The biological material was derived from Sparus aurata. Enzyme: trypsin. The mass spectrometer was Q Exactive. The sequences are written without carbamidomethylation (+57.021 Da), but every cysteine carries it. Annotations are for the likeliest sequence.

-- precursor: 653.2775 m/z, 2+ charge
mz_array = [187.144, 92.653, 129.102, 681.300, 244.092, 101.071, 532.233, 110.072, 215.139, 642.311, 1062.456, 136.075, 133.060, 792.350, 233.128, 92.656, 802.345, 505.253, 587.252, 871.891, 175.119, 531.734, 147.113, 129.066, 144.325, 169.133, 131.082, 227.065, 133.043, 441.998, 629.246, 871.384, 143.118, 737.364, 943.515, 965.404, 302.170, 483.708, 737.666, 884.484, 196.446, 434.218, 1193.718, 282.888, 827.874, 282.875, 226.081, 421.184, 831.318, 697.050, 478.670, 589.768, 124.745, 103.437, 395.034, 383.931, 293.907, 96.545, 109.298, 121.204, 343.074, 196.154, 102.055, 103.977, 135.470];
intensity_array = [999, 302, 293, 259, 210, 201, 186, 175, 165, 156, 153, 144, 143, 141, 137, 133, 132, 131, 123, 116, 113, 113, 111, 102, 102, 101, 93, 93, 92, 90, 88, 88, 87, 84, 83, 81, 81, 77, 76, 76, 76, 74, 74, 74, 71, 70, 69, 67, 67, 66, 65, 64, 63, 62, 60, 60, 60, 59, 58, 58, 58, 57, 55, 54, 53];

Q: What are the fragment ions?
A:
mz,ion
175.119,y1 +R
434.218,y3 +VC
505.253,y4 +A
642.311,y5 +H
802.345,y6 +C
965.404,y7 +Y
1062.456,y8 +P
531.734,y8^2
244.092,b2 +DQ
587.252,y9-17^2
226.081,b2-18
227.065,b2-17
629.246,int(PYCHA)
101.071,imm. Q
110.072,imm. H
133.043,imm. C(cam)
136.075,imm. Y

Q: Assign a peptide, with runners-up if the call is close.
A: DQPYCHAVCR
Match probability: 0.99

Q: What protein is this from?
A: non-specific serine/threonine protein kinase (zmp:0000000881, A0A671Y3S1), residues 215 to 224.

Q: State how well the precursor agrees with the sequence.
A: Error in ppm: +1.1 (calculated m/z 653.2768).

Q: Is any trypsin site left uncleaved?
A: None present.

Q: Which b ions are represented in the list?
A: b2.